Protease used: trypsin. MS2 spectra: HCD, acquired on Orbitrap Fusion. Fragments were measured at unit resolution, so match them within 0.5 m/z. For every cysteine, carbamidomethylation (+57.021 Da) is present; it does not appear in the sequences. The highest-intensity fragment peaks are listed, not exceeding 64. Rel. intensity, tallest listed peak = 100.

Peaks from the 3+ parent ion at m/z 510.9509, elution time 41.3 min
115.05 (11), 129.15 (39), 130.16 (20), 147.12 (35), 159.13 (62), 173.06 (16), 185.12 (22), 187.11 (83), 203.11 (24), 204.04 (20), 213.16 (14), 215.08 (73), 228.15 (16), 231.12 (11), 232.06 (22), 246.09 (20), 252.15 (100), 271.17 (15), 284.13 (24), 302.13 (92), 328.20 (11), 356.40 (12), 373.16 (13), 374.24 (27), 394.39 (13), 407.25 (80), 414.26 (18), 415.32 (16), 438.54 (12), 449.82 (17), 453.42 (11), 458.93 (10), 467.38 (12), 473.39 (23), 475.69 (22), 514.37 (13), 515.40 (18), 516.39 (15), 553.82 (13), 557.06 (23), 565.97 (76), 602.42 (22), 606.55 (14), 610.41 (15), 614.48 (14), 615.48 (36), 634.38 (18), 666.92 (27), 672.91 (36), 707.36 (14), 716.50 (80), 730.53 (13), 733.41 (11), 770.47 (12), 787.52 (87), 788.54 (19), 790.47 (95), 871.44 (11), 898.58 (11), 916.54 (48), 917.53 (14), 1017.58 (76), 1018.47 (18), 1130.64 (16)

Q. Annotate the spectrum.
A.
m/z 147.12: y1
m/z 246.09: y2
m/z 374.24: y3
m/z 473.39: y4
m/z 602.42: y5
m/z 730.53: y6
m/z 787.52: y7
m/z 394.39: y7(2+)
m/z 916.54: y8
m/z 458.93: y8(2+)
m/z 1017.58: y9
m/z 1130.64: y10
m/z 565.97: y10(2+)
m/z 615.48: y11(2+)
m/z 672.91: y12(2+)
m/z 716.50: y13(2+)
m/z 187.11: b2
m/z 302.13: b3
m/z 514.37: b5
m/z 129.15: y1-H2O
m/z 228.15: y2-H2O
m/z 770.47: y7-NH3
m/z 449.82: y8-H2O(2+)
m/z 606.55: y11-H2O(2+)
m/z 284.13: b3-H2O
m/z 634.38: b12-H2O(2+)
m/z 159.13: a2
m/z 788.54: y7+i
m/z 917.53: y8+i
m/z 1018.47: y9+i

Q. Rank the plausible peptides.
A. VSDVLTEGQEVKVK
Est. probability: 99%

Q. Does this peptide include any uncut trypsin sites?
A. The count is 1, after K12.

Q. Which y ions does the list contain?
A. y1, y2, y3, y4, y5, y6, y7, y8, y9, y10, y11, y12 and y13.

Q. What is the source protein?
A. Polyribonucleotide nucleotidyltransferase (pnp, A0ABU5LRA0, Sphingomonas sanguinis), residues 661 to 674.

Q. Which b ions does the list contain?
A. b2, b3 and b5.